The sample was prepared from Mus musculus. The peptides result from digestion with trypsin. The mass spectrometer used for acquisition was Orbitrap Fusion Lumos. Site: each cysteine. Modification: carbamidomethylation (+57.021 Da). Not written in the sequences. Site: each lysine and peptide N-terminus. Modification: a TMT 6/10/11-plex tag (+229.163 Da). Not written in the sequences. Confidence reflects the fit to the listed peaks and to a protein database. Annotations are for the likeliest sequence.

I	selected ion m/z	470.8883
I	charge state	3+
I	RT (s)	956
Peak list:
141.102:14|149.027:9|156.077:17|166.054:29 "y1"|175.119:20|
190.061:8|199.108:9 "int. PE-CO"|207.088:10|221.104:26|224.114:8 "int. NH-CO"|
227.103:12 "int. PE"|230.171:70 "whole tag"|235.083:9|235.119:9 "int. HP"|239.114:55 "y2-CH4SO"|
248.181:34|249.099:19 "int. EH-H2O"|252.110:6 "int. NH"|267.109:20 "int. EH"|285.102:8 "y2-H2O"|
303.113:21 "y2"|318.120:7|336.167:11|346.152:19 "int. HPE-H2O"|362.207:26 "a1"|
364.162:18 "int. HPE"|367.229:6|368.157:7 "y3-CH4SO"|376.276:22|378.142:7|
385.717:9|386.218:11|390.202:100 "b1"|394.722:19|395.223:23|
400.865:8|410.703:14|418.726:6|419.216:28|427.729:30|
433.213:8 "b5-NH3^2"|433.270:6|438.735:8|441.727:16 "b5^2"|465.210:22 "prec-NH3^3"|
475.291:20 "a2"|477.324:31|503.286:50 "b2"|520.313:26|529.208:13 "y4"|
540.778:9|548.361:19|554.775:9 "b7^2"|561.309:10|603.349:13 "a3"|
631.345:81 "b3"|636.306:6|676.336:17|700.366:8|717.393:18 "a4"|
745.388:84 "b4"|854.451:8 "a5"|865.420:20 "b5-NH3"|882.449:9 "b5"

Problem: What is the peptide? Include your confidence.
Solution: CLQNHPEHM[Oxidation]
Confidence: 0.99